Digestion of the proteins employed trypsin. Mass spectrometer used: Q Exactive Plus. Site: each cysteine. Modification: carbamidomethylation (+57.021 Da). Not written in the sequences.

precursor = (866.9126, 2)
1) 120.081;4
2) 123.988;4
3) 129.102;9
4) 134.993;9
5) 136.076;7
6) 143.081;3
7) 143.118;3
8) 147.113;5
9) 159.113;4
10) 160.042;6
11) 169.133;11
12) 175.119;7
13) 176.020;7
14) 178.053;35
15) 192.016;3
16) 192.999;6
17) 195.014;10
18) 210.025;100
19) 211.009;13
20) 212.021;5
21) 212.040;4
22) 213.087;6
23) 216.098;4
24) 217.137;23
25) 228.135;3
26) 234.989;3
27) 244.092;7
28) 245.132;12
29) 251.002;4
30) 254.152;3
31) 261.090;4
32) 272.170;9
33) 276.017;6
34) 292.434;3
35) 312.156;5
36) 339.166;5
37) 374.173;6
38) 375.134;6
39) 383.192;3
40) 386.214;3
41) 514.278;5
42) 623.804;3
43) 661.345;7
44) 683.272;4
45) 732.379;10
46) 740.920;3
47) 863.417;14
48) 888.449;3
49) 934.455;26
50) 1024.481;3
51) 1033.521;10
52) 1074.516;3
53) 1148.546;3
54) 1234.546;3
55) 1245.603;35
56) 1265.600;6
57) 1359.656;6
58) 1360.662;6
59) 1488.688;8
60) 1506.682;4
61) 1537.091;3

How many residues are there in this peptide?
The peptide is 15 residues long.

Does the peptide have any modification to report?
None.

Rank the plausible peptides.
* IMENPDVAMAFQNPR (firm)

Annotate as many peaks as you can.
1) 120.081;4 Imm-F
2) 123.988;4 unassigned
3) 129.102;9 unassigned
4) 134.993;9 unassigned
5) 136.076;7 unassigned
6) 143.081;3 unassigned
7) 143.118;3 unassigned
8) 147.113;5 unassigned
9) 159.113;4 unassigned
10) 160.042;6 unassigned
11) 169.133;11 unassigned
12) 175.119;7 y1
13) 176.020;7 unassigned
14) 178.053;35 unassigned
15) 192.016;3 unassigned
16) 192.999;6 unassigned
17) 195.014;10 unassigned
18) 210.025;100 unassigned
19) 211.009;13 unassigned
20) 212.021;5 unassigned
21) 212.040;4 unassigned
22) 213.087;6 unassigned
23) 216.098;4 unassigned
24) 217.137;23 a2
25) 228.135;3 unassigned
26) 234.989;3 unassigned
27) 244.092;7 unassigned
28) 245.132;12 b2
29) 251.002;4 unassigned
30) 254.152;3 unassigned
31) 261.090;4 unassigned
32) 272.170;9 y2
33) 276.017;6 unassigned
34) 292.434;3 unassigned
35) 312.156;5 internal-PDV
36) 339.166;5 unassigned
37) 374.173;6 b3
38) 375.134;6 internal-MEN
39) 383.192;3 internal-PDVA
40) 386.214;3 y3
41) 514.278;5 y4
42) 623.804;3 unassigned
43) 661.345;7 y5
44) 683.272;4 b6-17
45) 732.379;10 y6
46) 740.920;3 unassigned
47) 863.417;14 y7
48) 888.449;3 unassigned
49) 934.455;26 y8
50) 1024.481;3 unassigned
51) 1033.521;10 y9
52) 1074.516;3 unassigned
53) 1148.546;3 y10
54) 1234.546;3 unassigned
55) 1245.603;35 y11
56) 1265.600;6 unassigned
57) 1359.656;6 y12
58) 1360.662;6 y12 isotope
59) 1488.688;8 y13
60) 1506.682;4 unassigned
61) 1537.091;3 unassigned

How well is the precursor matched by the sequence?
Theoretical m/z = 866.9109, thus error = +2.0 ppm.

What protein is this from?
Protein TIC 40, chloroplastic (TIC40, Q9FMD5), residues 393 to 407 (shared; other genes: 2).